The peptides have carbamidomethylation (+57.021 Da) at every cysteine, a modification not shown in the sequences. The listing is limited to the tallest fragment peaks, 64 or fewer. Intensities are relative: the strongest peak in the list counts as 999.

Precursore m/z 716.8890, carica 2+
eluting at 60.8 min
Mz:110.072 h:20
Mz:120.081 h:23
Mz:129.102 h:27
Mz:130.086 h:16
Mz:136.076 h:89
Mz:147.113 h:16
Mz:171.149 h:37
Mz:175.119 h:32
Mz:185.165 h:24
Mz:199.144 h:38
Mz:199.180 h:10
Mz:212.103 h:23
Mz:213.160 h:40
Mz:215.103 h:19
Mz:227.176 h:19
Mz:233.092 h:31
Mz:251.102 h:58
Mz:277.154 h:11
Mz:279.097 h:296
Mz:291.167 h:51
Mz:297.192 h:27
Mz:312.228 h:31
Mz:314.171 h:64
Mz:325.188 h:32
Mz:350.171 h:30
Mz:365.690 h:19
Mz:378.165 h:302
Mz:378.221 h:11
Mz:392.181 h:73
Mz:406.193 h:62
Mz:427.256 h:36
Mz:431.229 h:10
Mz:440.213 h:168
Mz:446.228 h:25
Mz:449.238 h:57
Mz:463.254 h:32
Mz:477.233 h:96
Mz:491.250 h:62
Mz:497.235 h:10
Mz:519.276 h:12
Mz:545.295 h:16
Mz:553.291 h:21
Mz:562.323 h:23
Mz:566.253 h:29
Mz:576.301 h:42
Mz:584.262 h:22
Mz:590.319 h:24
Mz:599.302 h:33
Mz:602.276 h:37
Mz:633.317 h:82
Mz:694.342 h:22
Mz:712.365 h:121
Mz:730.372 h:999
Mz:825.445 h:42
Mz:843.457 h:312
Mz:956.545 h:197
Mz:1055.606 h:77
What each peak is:
- 129.10: y1-H2O
- 130.09: y1-NH3
- 136.08: imm(Y)
- 147.11: y1
- 171.15: internal VV-CO
- 185.17: internal VI-CO
- 199.14: internal VV
- 199.18: internal IL-CO
- 212.10: internal PGG
- 213.16: internal VI
- 215.10: internal DV
- 227.18: internal IL
- 251.10: a2
- 279.10: b2
- 291.17: y3
- 312.23: internal VVI
- 314.17: internal DVV
- 325.19: internal LPGG
- 350.17: a3
- 365.69: y8(2+)
- 378.17: b3
- 406.19: y4
- 427.26: internal DVVI
- 440.21: internal PGGLD
- 449.24: a4
- 477.23: b4
- 497.24: internal PGGLDG
- 519.28: y5
- 562.32: a5
- 576.30: y6
- 590.32: b5
- 633.32: y7
- 712.37: y8-H2O
- 730.37: y8
- 825.45: y9-H2O
- 843.46: y9
- 956.55: y10
- 1055.61: y11
Candidate: YDVVILPGGLDGSK
Probability correct: 99%
Mods: none
Molecular formula: C65H105N15O21
Calculated monoisotopic mass: 1431.7609 Da
Cleavages seen: 11 of 13
Measured neutral mass: 1431.763 Da
Order not fixed by the main ion series: Y1-D2, G12-S13

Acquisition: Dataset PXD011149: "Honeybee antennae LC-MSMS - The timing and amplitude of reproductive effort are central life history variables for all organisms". Origin (species): Apis mellifera. Proteins were subjected to digestion with trypsin. Instrument for these spectra: Q Exactive.